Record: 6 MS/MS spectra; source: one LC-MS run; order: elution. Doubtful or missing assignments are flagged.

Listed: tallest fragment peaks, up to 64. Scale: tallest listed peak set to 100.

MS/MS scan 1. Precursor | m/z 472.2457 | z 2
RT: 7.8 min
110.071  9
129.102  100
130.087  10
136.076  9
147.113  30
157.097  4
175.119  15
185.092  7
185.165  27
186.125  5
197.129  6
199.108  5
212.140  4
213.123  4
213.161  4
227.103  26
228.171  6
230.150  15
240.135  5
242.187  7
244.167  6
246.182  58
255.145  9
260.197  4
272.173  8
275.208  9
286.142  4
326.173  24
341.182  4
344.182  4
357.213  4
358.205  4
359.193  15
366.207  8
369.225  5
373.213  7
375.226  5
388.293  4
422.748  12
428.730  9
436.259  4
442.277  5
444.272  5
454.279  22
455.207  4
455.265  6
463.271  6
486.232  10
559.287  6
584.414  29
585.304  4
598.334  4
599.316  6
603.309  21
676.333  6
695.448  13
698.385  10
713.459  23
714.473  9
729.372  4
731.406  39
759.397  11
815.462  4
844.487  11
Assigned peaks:
ion	m/z
y1 +K	147.113
y5	559.287
y7 +SI	759.397
y8^2 +P	428.730
b2 +SP	185.092
y1-18	129.102
y1-17	130.087
a2	157.097
imm(H)	110.071
Best candidate: SPSISHTSK
Confidence in the match: 0.65
Not ruled out: nothing close

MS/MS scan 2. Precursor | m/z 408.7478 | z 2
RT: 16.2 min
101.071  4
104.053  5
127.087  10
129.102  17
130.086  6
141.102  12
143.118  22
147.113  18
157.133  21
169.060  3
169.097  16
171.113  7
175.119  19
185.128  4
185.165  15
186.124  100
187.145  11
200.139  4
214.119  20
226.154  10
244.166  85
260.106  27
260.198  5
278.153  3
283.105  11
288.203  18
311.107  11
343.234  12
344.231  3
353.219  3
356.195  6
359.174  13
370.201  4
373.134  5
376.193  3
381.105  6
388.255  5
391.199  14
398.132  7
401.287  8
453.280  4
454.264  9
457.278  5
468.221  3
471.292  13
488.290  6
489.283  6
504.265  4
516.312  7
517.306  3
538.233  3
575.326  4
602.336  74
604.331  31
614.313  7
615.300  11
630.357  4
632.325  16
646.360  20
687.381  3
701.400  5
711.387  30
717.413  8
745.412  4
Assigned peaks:
ion	m/z
y1 +K	147.113
y2 +L	260.198
y4 +AG	388.255
y5 +E	517.306
y6 +S	604.331
y7 +L	717.413
y1-18	129.102
y1-17	130.086
a2	185.165
Best candidate: VLSEAGLK
Confidence in the match: 0.90
Not ruled out: nothing close
Probable second peptide in the scan: NVMQVPK/2 at m/z 408.23, with b2 214.119, y2 244.166, y3 343.234, y4 471.292, y5 602.336, y6 701.400

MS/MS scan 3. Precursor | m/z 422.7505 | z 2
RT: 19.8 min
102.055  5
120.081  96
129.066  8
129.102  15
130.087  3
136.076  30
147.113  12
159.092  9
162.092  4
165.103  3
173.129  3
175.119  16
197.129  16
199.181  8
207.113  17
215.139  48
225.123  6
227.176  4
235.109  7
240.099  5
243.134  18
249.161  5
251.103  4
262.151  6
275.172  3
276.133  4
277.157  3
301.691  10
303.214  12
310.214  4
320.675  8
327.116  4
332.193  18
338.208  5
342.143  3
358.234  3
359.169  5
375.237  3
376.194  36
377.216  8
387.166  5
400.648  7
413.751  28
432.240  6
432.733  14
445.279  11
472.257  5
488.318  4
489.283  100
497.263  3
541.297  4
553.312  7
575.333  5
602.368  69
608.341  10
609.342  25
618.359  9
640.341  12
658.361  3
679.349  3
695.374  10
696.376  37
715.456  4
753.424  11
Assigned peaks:
ion	m/z
y1 +R	175.119
y2 +S	262.151
y3 +N	376.194
y4 +L	489.283
y5 +I	602.368
y6 +L	715.456
b2 +EL	243.134
y3-17	359.169
y4-17	472.257
b2-18	225.123
b3-18	338.208
a1	102.055
a2	215.139
Best candidate: ELILNSR
Confidence in the match: 0.98
Not ruled out: nothing close

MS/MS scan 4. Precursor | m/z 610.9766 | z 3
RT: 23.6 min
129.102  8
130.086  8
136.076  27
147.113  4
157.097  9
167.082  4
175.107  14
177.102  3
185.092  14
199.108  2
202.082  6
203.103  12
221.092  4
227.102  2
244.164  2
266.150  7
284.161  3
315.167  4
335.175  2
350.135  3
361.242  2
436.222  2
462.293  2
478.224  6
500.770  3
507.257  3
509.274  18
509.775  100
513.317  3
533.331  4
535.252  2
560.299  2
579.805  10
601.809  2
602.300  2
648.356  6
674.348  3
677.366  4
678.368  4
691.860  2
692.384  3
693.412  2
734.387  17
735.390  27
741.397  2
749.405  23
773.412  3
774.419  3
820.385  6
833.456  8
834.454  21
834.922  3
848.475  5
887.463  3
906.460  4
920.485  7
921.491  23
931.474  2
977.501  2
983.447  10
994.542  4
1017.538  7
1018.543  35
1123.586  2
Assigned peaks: -
Best candidate: unidentified
Seems to contain ions of: TTPSVGGLATGMK/2 at m/z 610.32, with y1 147.113, b2 203.103, y3 335.175, y4 436.222, y5 507.257, y7 677.366, y8 734.387, y9 833.456, y10 920.485, y11 1017.538

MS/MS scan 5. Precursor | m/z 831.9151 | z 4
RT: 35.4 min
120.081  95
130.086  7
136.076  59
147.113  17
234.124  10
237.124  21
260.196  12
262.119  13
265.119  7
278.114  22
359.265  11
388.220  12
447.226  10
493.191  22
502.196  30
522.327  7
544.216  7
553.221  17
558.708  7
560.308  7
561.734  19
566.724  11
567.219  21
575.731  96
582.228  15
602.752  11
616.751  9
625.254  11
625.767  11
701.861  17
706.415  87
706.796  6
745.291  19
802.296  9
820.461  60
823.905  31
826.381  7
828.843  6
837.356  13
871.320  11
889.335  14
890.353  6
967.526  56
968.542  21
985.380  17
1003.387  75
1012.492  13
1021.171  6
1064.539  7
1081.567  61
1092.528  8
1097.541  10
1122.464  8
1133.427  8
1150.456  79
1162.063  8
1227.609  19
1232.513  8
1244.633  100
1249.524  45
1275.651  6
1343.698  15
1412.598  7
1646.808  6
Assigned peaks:
ion	m/z
y1 +K	147.113
y13	1646.808
y13^2	823.905
y16^2 +DYV	1012.492
y18^2 +GL	1097.541
y19^2 +E	1162.063
b2 +TY	265.119
y1-17	130.086
y11-18^2	701.861
a2	237.124
imm(Y)	136.076
Best candidate: TYPVSLNNLEGLDYVPEYTKDYPNKTYK
Confidence in the match: 0.60
Not ruled out: nothing close

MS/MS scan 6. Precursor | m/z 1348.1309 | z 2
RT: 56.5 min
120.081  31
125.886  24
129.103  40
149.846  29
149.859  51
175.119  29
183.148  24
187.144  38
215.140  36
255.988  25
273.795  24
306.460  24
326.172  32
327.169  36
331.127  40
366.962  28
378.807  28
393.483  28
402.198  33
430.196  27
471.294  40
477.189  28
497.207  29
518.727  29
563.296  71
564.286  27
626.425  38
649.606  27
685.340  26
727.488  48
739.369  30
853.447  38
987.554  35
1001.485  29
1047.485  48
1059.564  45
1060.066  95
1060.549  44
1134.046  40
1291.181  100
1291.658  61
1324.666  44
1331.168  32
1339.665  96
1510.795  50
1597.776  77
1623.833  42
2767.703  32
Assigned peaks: -
Best candidate: unknown

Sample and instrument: Organisms in this study: Cellulophaga lytica and Pseudosulfitobacter pseudonitzschiae. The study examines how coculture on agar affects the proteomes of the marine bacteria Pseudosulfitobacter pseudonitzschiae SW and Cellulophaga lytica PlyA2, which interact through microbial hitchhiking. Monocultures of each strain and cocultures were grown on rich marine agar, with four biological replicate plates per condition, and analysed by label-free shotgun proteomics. Recorded for this sample: material: cells from agar colonies; medium: RMAR agar (1.2% agar). The enzyme used for digestion was trypsin. The instrument in this experiment was Orbitrap Exploris 480; ions were fragmented by HCD.